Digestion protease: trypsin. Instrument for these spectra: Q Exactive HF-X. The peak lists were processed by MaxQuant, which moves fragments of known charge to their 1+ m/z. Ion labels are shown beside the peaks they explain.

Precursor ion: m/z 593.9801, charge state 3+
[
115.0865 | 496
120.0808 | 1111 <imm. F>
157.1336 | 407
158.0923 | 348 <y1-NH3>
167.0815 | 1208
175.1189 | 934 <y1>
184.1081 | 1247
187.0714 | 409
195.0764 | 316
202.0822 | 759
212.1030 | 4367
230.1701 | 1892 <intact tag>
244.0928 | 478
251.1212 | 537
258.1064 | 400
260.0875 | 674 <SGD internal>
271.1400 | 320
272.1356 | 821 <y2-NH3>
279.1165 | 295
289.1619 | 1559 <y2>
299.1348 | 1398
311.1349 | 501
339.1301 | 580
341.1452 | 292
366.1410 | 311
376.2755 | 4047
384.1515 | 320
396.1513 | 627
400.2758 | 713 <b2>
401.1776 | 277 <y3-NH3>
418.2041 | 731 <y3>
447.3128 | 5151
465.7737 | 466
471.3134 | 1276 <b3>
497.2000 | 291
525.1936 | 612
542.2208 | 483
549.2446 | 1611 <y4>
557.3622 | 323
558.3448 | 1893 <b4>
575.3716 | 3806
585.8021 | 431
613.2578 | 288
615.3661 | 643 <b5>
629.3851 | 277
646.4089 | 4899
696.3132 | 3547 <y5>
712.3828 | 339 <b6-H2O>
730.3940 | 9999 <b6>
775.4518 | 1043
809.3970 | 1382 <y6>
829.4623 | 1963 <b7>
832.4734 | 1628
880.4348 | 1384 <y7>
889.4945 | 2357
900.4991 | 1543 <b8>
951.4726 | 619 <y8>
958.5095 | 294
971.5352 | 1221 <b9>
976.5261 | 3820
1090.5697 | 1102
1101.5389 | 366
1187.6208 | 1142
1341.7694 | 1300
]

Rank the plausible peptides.
[+229.1629]-GLASGDVAAIFMENR [very high]